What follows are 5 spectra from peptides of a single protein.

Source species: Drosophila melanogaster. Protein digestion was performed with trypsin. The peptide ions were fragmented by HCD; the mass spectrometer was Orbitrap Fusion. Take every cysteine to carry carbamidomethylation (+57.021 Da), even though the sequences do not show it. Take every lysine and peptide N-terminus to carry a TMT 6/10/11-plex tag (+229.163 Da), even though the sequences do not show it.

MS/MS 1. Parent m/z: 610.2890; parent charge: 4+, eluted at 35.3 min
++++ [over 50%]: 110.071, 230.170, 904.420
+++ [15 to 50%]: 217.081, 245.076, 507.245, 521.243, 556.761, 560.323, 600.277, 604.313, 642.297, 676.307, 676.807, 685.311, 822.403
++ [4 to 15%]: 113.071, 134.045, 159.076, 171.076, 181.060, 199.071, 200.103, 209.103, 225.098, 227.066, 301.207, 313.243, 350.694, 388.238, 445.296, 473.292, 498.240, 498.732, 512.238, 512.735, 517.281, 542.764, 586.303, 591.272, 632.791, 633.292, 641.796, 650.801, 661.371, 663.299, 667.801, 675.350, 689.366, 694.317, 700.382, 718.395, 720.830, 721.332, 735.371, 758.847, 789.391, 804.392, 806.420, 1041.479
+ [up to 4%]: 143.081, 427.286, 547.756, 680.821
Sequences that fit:
1. ASESANDHASTSAGTSKDED 0.99
Identified fragments: 134.045 = y1, 735.371 = y4, 822.403 = y5, 301.207 = b1, 388.238 = b2, 517.281 = b3, 604.313 = b4, 675.350 = b5, 789.391 = b6, 904.420 = b7, 1041.479 = b8, 521.243 = b8 2+, 556.761 = b9 2+, 600.277 = b10 2+, 650.801 = b11 2+, 694.317 = b12 2+, 245.076 = y2-H2O, 804.392 = y5-H2O, 586.303 = b4-H2O, 547.756 = b9-H2O 2+, 591.272 = b10-H2O 2+, 641.796 = b11-H2O 2+, 685.311 = b12-H2O 2+, 720.830 = b13-H2O 2+, 159.076 = internal-SA, 199.071 = internal-SE-H2O, 209.103 = internal-HA, 217.081 = internal-SE, 427.286 = internal-SK-H2O, 445.296 = internal-SK, 473.292 = internal-KD, 560.323 = internal-SKD, 661.371 = internal-TSKD, 689.366 = internal-SKDE, 110.071 = Imm-H, 230.170 = cleaved tag, 642.297 = b11-H2O 2+ isotope, 721.332 = b13-H2O 2+ isotope

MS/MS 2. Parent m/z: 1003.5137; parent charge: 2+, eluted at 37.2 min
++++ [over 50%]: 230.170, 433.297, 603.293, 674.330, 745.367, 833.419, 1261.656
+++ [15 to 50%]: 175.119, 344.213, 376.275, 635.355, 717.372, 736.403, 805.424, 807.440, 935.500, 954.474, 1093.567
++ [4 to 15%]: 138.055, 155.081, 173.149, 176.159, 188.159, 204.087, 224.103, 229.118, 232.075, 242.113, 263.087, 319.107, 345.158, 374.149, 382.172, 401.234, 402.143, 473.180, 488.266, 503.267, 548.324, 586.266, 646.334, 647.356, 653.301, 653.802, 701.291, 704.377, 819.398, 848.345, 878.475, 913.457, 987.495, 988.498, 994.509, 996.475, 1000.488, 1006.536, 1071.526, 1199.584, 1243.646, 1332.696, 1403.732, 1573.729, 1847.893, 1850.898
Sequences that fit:
1. NGSDAAPASAGAATSDGK 0.99
Identified fragments: 376.275 = y1, 433.297 = y2, 548.324 = y3, 635.355 = y4, 736.403 = y5, 807.440 = y6, 878.475 = y7, 935.500 = y8, 1006.536 = y9, 1093.567 = y10, 1261.656 = y12, 1332.696 = y13, 1403.732 = y14, 344.213 = b1, 401.234 = b2, 488.266 = b3, 603.293 = b4, 674.330 = b5, 745.367 = b6, 913.457 = b8, 1000.488 = b9, 1071.526 = b10, 1199.584 = b12, 1573.729 = b16, 1243.646 = y12-H2O, 586.266 = b4-NH3, 646.334 = a5, 717.372 = a6, 994.509 = precursor-H2O 2+, 230.170 = cleaved tag

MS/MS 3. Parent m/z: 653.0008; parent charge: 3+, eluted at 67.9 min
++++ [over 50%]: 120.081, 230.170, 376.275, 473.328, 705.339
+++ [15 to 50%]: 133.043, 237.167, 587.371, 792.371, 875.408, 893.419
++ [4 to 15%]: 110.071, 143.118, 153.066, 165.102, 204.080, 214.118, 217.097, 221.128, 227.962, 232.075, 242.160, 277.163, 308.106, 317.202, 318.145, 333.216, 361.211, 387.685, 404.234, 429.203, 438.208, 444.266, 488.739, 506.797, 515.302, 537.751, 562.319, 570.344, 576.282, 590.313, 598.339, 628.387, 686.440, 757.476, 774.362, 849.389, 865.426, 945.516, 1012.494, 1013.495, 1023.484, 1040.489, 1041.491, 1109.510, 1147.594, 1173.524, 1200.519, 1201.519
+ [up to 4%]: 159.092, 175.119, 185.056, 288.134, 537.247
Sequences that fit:
1. SSWDSTFCAVNPK 0.99
Identified fragments: 376.275 = y1, 473.328 = y2, 237.167 = y2 2+, 587.371 = y3, 686.440 = y4, 757.476 = y5, 317.202 = b1, 404.234 = b2, 590.313 = b3, 705.339 = b4, 792.371 = b5, 893.419 = b6, 1040.489 = b7, 1200.519 = b8, 570.344 = y3-NH3, 774.362 = b5-H2O, 875.408 = b6-H2O, 562.319 = a3, 865.426 = a6, 1012.494 = a7, 204.080 = internal-CA-CO, 214.118 = internal-VN, 232.075 = internal-CA, 308.106 = internal-FC, 120.081 = Imm-F, 133.043 = Imm-C(cam), 159.092 = Imm-W, 230.170 = cleaved tag, 1013.495 = a7 isotope, 1041.491 = b7 isotope, 1201.519 = b8 isotope

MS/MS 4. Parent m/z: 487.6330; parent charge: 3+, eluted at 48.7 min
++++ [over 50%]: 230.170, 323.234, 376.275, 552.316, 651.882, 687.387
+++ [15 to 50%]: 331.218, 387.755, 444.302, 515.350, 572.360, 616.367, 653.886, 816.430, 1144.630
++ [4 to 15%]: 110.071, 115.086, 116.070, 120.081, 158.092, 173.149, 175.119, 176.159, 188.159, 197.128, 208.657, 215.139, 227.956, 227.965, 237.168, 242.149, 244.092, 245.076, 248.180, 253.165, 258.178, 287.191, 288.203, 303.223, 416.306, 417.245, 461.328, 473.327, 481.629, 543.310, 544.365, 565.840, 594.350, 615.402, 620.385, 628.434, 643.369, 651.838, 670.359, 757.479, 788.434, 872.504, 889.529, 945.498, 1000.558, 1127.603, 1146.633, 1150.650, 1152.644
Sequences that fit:
1. TIQDEIRK 0.99
Identified fragments: 376.275 = y1, 323.234 = y3 2+, 387.755 = y4 2+, 889.529 = y5, 565.840 = y7 2+, 331.218 = b1, 444.302 = b2, 572.360 = b3, 687.387 = b4, 816.430 = b5, 543.310 = b7 2+, 515.350 = y2-NH3, 258.178 = y2-NH3 2+, 628.434 = y3-NH3, 757.479 = y4-NH3, 872.504 = y5-NH3, 1000.558 = y6-NH3, 670.359 = b4-NH3, 303.223 = a1, 416.306 = a2, 544.365 = a3, 788.434 = a5, 481.629 = precursor-H2O 3+, 242.149 = internal-IQ, 244.092 = internal-QD, 245.076 = internal-DE, 230.170 = cleaved tag

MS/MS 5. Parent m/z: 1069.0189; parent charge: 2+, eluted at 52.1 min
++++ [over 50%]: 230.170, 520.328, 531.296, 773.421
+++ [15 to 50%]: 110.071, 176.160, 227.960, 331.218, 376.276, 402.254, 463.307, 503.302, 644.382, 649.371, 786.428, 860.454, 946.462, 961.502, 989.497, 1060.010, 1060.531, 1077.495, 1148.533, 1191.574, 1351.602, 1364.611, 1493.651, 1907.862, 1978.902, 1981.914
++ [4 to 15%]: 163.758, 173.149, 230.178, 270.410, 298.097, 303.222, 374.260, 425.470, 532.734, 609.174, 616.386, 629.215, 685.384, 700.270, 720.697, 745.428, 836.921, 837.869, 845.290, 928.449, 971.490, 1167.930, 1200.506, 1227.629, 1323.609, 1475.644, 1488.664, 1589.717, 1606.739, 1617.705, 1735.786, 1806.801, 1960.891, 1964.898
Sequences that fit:
1. TAELESEAMCHEGSK 0.99
Identified fragments: 376.276 = y1, 463.307 = y2, 520.328 = y3, 649.371 = y4, 786.428 = y5, 946.462 = y6, 1077.495 = y7, 1148.533 = y8, 1364.611 = y10, 1493.651 = y11, 1606.739 = y12, 1735.786 = y13, 1806.801 = y14, 331.218 = b1, 402.254 = b2, 531.296 = b3, 644.382 = b4, 773.421 = b5, 860.454 = b6, 989.497 = b7, 1060.531 = b8, 1191.574 = b9, 1351.602 = b10, 1488.664 = b11, 1617.705 = b12, 837.869 = b13 2+, 928.449 = y6-H2O, 1475.644 = y11-H2O, 1589.717 = y12-NH3, 971.490 = b7-H2O, 303.222 = a1, 374.260 = a2, 503.302 = a3, 616.386 = a4, 745.428 = a5, 961.502 = a7, 1323.609 = a10, 1060.010 = precursor-H2O 2+, 298.097 = internal-CH, 110.071 = Imm-H, 230.170 = cleaved tag

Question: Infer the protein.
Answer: Coronin (coro, A0A0B4KEJ7).

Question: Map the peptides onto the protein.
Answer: SSWDSTFCAVNPK (33-45), TAELESEAMCHEGSK (205-219), TIQDEIRK (466-473), NGSDAAPASAGAATSDGK (498-515), ASESANDHASTSAGTSKDED (516-535).

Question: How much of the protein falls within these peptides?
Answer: They account for 74 of the protein's 535 residues (14%).